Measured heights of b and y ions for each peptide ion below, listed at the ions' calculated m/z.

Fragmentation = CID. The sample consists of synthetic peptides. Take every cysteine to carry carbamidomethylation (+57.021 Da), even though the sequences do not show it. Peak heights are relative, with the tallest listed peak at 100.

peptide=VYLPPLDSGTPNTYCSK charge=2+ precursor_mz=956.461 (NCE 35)
768.854/100 = y14++ | 798.440/2 = b7 | 825.396/15 = y15++ | 869.382/5 = y7 | 1027.451/1 = y9 | 1043.541/2 = b10
1114.483/3 = y10 | 1229.510/1 = y11 | 1439.647/2 = y13 | 1536.700/5 = y14

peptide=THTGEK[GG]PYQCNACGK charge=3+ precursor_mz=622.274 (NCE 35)
204.134/2 = y2 | 239.114/23 = b2 | 340.162/5 = b3 | 355.141/1 = y6++ | 364.165/6 = y3 | 384.685/3 = b6++
419.171/3 = y7++ | 433.212/2 = b7++ | 435.202/5 = y4 | 500.702/2 = y8++ | 514.743/8 = b8++ | 526.226/5 = b5
549.245/56 = y5 | 578.773/38 = b9++ | 658.788/1 = b10++ | 670.298/13 = y10++ | 709.276/32 = y6 | 715.810/2 = b11++
734.819/3 = y11++ | 751.328/6 = b12++ | 763.330/45 = y12++ | 768.363/14 = b6 | 813.854/100 = y13++ | 831.343/5 = b13++
837.334/17 = y7 | 859.854/2 = b14++ | 1000.398/3 = y8 | 1028.480/1 = b8 | 1097.450/17 = y9

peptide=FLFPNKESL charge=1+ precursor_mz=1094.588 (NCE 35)
408.228/1 = b3 | 476.271/9 = y4 | 505.281/1 = b4 | 590.314/3 = y5 | 619.324/2 = b5 | 687.367/100 = y6
747.419/11 = b6 | 834.436/60 = y7 | 876.461/41 = b7 | 963.493/56 = b8

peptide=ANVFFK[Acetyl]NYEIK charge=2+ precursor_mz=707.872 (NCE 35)
260.197/29 = y2 | 285.156/43 = b3 | 333.676/3 = y5++ | 375.203/1 = b6++ | 389.239/32 = y3 | 418.729/6 = y6++
432.224/20 = b4 | 492.263/13 = y7++ | 552.303/28 = y4 | 565.798/29 = y8++ | 578.277/6 = b9++ | 579.293/33 = b5
615.332/34 = y9++ | 634.819/22 = b10++ | 666.346/58 = y5 | 672.353/23 = y10++ | 749.398/29 = b6 | 836.451/59 = y6
863.441/14 = b7 | 983.520/98 = y7 | 1026.504/24 = b8 | 1130.588/100 = y8 | 1155.547/28 = b9 | 1229.656/16 = y9
1268.631/45 = b10

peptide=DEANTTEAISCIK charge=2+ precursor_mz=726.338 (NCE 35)
245.077/8 = b2 | 260.197/3 = y2 | 316.114/5 = b3 | 420.228/16 = y3 | 430.157/6 = b4 | 507.260/100 = y4
531.205/13 = b5 | 568.784/3 = y10++ | 604.303/13 = y11++ | 620.344/19 = y5 | 632.252/8 = b6 | 668.824/5 = y12++
691.381/30 = y6 | 761.295/6 = b7 | 820.423/29 = y7 | 832.332/9 = b8 | 921.471/36 = y8 | 945.416/39 = b9
1022.519/22 = y9 | 1032.448/10 = b10 | 1136.562/15 = y10 | 1192.479/2 = b11 | 1207.599/10 = y11 | 1305.563/11 = b12

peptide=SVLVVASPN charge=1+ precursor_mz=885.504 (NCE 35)
300.192/3 = b3 | 317.146/2 = y3 | 388.183/3 = y4 | 399.260/8 = b4 | 487.251/8 = y5 | 498.329/14 = b5
569.366/18 = b6 | 586.320/6 = y6 | 656.398/100 = b7 | 699.404/7 = y7 | 753.451/5 = b8

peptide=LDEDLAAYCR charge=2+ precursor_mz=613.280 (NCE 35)
175.119/2 = y1 | 229.118/9 = b2 | 320.647/1 = y5++ | 335.150/23 = y2 | 358.161/7 = b3 | 377.189/1 = y6++
473.188/23 = b4 | 498.213/79 = y3 | 499.224/28 = y8++ | 556.737/7 = y9++ | 569.250/91 = y4 | 586.272/39 = b5
640.287/100 = y5 | 657.309/38 = b6 | 728.346/38 = b7 | 753.371/18 = y6 | 868.398/18 = y7 | 891.409/15 = b8
997.441/21 = y8 | 1051.440/5 = b9 | 1112.468/6 = y9

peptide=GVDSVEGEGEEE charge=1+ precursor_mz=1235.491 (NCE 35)
359.156/2 = b4 | 463.167/1 = y4 | 587.267/11 = b6 | 592.210/1 = y5 | 644.289/8 = b7 | 649.231/46 = y6
773.331/44 = b8 | 778.274/44 = y7 | 830.353/10 = b9 | 877.342/17 = y8 | 959.395/68 = b10 | 964.374/12 = y9
1079.401/7 = y10 | 1088.438/100 = b11

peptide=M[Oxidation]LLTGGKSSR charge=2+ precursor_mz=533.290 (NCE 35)
261.127/47 = b2 | 262.151/6 = y2 | 374.211/11 = b3 | 403.230/7 = y8++ | 446.234/17 = b9++ | 475.258/5 = b4
477.278/4 = y4 | 692.369/47 = y7 | 804.428/4 = b8 | 805.453/100 = y8 | 918.537/12 = y9

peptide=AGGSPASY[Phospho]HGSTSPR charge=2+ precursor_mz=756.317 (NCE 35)
272.172/9 = y2 | 273.119/1 = b4 | 359.204/6 = y3 | 441.209/2 = b6 | 460.251/4 = y4 | 528.241/1 = b7
536.216/4 = y9++ | 547.283/7 = y5 | 571.735/6 = y10++ | 604.305/17 = y6 | 620.261/100 = y11++ | 663.777/10 = y12++
692.288/23 = y13++ | 720.799/9 = y14++ | 741.364/21 = y7 | 771.271/1 = b8 | 908.330/7 = b9 | 965.351/4 = b10
984.393/9 = y8 | 1052.383/2 = b11 | 1071.426/18 = y9 | 1142.463/5 = y10 | 1153.431/3 = b12 | 1239.515/10 = y11
1240.463/6 = b13 | 1337.516/1 = b14

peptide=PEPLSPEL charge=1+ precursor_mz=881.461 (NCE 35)
324.155/3 = b3 | 358.197/18 = y3 | 437.239/5 = b4 | 445.229/11 = y4 | 524.271/44 = b5 | 621.324/2 = b6
655.366/100 = y6 | 750.367/13 = b7 | 784.409/1 = y7

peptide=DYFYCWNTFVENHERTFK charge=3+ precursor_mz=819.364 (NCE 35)
279.098/6 = b2 | 426.166/9 = b3 | 580.296/1 = y9++ | 589.229/3 = b4 | 653.831/3 = y10++ | 704.354/4 = y11++
749.260/4 = b5 | 761.376/10 = y12++ | 854.416/27 = y13++ | 934.431/53 = y14++ | 935.339/13 = b6 | 953.380/1 = b14++
1015.963/100 = y15++ | 1049.382/1 = b7 | 1081.955/1 = b16++ | 1089.497/64 = y16++

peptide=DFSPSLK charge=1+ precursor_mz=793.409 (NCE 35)
260.197/5 = y2 | 263.103/1 = b2 | 347.229/6 = y3 | 350.135/7 = b3 | 444.282/100 = y4 | 447.187/6 = b4
531.314/28 = y5 | 534.219/5 = b5 | 647.304/15 = b6 | 678.382/96 = y6